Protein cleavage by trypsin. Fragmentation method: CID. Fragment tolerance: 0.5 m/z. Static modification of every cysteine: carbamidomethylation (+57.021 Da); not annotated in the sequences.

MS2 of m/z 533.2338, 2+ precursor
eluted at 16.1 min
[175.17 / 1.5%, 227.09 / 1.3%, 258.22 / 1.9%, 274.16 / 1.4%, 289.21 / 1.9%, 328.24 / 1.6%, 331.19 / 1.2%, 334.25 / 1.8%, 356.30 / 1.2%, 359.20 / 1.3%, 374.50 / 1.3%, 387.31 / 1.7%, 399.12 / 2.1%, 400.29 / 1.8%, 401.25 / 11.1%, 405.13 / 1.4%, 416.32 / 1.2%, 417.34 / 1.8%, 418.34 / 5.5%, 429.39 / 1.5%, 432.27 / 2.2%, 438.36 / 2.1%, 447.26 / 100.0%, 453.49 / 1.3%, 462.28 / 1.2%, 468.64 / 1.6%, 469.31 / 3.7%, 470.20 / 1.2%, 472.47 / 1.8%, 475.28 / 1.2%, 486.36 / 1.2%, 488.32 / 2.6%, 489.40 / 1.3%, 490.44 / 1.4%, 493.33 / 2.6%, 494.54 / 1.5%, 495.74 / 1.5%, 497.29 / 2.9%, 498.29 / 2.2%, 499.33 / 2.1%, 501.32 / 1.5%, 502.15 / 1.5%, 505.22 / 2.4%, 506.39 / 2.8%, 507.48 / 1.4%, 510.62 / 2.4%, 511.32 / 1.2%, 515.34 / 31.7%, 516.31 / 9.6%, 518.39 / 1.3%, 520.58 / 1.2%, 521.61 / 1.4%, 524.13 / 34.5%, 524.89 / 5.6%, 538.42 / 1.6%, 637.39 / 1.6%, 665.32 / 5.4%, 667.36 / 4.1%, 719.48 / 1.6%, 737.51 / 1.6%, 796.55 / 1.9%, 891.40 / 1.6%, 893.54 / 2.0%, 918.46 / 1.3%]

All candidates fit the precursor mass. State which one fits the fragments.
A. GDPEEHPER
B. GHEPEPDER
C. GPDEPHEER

Select A (GDPEEHPER). Matched ions (b and y): 11 for A, 4 for B and 7 for C.

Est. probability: 99%
Explained peaks: {"447.26": "y(7)^2+", "524.13": "precursor-18^2+", "401.25": "y(3)", "665.32": "b(6)", "667.36": "y(5)", "438.36": "y(7)-18^2+", "399.12": "b(4)", "893.54": "y(7)"}